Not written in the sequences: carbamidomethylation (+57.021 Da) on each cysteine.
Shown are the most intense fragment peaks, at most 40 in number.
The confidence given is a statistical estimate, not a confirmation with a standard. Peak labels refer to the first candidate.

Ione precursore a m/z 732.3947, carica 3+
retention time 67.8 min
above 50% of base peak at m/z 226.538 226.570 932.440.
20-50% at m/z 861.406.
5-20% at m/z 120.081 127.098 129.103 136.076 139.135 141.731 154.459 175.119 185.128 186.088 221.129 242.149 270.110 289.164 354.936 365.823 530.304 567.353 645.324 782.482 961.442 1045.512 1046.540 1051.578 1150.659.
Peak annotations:
175.119	y1
289.164	y2
530.304	y4
645.324	y5
861.406	y7
932.440	y8
1045.512	y9
782.482	b8
1051.578	b11
1150.659	b12
270.110	int. PDG
567.353	int. PLSGLV
Candidate peptides:
1. SKPLSGLVPDGVIAESDLQNR, fairly confident
Backbone bonds with an ion: 9 of 20 | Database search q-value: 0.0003 | From protein: Uncharacterized protein (FOMPIDRAFT_1126211, S8FAD6) | Observed mass: 2194.162 Da | Residues the ladder does not order: S1-V8, P9-G11, E15-S16, L18-Q19

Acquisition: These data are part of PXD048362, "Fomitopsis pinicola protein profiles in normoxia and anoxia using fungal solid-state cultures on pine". The analysed material came from Fomitopsis pinicola. The digestion used trypsin. Measurements were performed with Orbitrap Exploris 480 as the instrument.